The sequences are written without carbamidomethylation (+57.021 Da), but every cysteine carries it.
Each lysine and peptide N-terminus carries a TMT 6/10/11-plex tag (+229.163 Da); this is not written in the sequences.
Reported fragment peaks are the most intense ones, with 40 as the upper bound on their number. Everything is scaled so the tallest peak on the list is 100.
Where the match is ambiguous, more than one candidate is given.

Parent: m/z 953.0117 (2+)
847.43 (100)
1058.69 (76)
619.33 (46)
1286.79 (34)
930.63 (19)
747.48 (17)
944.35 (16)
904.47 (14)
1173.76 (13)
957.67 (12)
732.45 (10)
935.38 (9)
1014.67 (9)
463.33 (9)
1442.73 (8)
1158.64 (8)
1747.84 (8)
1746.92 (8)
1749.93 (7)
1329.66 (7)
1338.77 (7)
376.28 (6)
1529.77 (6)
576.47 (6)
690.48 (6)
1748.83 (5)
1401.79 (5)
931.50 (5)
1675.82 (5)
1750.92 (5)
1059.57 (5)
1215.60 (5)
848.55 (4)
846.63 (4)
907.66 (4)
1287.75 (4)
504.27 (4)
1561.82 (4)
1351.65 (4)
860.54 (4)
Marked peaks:
376.28,y1
463.33,y2
504.27,b2
576.47,y3
619.33,b3
690.48,y4
732.45,b4
747.48,y5
847.43,b5
848.55,b5 iso1
860.54,y6
944.35,parent-H2O(2+)
957.67,y7
1058.69,y8
1059.57,y8 iso1
1158.64,b8
1173.76,y9
1215.60,b9
1286.79,y10
1287.75,y10 iso1
1329.66,b10
1401.79,y11
1442.73,b11
1529.77,b12
1561.82,y12
Call: NCDIDTPLGNLSK (prob. 99%)
Modified residues: only the fixed ones
Precursor mass error: +0.5 ppm
Intensity explained: 78%
Protein match: DNA replication ATP-dependent helicase/nuclease DNA2 (DNA2, P51530)
Organism: Homo sapiens
Precursor neutral mass: 1904.009 Da
Order not fixed by the main ion series: none

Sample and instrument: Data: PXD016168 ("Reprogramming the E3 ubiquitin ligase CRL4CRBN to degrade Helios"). Sample origin: Homo sapiens. Sample details: run type: fraction series; strain: Jurkat; material: cells; health: T-cell acute lymphoblastic leukemia cell line; time: 4 hours; tmt channels: vehicle (DMSO) x3, ALV1 1 µM, ALV2 1 µM; fraction: 8. Digestion was done with trypsin. Acquired on Orbitrap Fusion Lumos with CID. Fragment masses are of low resolution, good to about 0.5 m/z.